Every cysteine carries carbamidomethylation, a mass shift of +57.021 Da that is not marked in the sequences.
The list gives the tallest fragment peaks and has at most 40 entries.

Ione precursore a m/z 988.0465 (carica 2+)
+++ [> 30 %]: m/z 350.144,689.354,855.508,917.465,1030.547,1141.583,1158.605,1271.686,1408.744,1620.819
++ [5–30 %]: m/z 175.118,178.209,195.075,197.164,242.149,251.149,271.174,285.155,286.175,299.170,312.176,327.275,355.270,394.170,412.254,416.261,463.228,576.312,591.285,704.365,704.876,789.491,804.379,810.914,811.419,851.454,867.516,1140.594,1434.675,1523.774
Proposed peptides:
1. KILPDHIQIIDSGEAVAR: 99%
PTMs: none
Mass error: -5.8 ppm
Intensity explained: 77%
Protein: Glutamate racemase (murI, A5FJA0)
Position in protein: 195-212
Observed mass: 1974.078 Da
Order taken from the database: K1-L3, S12-E14, A15-A17
Peak assignments:
175.12 → y1
242.15 → internal IQ
251.15 → internal HI
327.28 → a3
350.14 → internal PDH
355.27 → b3
416.26 → y4
463.23 → internal LPDH
591.29 → internal PDHIQ
689.35 → y7
704.37 → internal PDHIQI
704.88 → y13²⁺
804.38 → y8
810.91 → y15²⁺
811.42 → y15²⁺+i
917.47 → y9
1030.55 → y10
1140.59 → y11-H2O
1141.58 → y11-NH3
1158.61 → y11
1271.69 → y12
1408.74 → y13
1523.77 → y14
1620.82 → y15

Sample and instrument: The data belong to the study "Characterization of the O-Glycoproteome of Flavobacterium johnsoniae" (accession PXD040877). Sample source (organism): Flavobacterium johnsoniae UW101. Sample details: strain: UW101; material: soluble fraction; extract: SDS-PAGE gel bands, trypsin digest. The peptides result from digestion with trypsin. Note that the instrument was Orbitrap Fusion Lumos.